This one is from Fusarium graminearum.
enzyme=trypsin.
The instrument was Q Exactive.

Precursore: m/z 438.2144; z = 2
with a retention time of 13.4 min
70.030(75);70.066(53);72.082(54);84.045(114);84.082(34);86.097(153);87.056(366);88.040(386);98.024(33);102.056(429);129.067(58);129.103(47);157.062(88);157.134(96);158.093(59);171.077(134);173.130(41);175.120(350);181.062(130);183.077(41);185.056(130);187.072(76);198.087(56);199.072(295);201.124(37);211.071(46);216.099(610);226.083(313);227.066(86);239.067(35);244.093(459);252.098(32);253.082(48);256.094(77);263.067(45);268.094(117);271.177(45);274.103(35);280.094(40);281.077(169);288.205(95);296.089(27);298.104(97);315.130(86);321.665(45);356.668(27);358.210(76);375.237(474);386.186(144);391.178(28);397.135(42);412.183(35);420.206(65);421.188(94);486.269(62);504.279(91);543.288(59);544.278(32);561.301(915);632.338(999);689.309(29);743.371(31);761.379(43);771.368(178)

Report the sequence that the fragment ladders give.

Neutral precursor mass: 874.414 Da, from m/z 438.2144 at charge 2+.

y fragments, read from the C-terminus, starting with one water and one proton (19.018):
y1 175.120: +156.102 = R
y2 288.205: +113.085 = L/I
y3 375.237: +87.032 = S
y4 504.279: +129.042 = E
y5 561.301: +57.022 = G
y6 632.338: +71.037 = A
y7 761.379: +129.041 = E
Last y ion to MH+: 114.04 = N

The b ladder begins at 1.007 (a proton) and is read from the N-terminus:
b2 244.093: +243.086 = a gap that fits D + Q, or E + N, or G + W (order open)
b3 315.130: +71.037 = A

Peptide: NEAGESLR | calculated mass: 874.414 Da. The ladders do not distinguish L from I.

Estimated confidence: 0.99
Assigned peaks: 84.045 -> E-H2O immonium, 86.097 -> L/I immonium, 87.056 -> a1, 102.056 -> E immonium, 129.067 -> int AG, 158.093 -> y1-NH3, 173.130 -> int SL-CO, 175.120 -> y1, 187.072 -> int GE, 201.124 -> int SL, 216.099 -> a2, 226.083 -> b2-H2O, 227.066 -> b2-NH3, 244.093 -> b2, 256.094 -> int GES-H2O, 271.177 -> y2-NH3, 274.103 -> int GES, 288.205 -> y2, 298.104 -> b3-NH3, 315.130 -> b3, 358.210 -> y3-NH3, 375.237 -> y3, 486.269 -> y4-H2O, 504.279 -> y4, 543.288 -> y5-H2O, 544.278 -> y5-NH3, 561.301 -> y5, 632.338 -> y6, 743.371 -> y7-H2O, 761.379 -> y7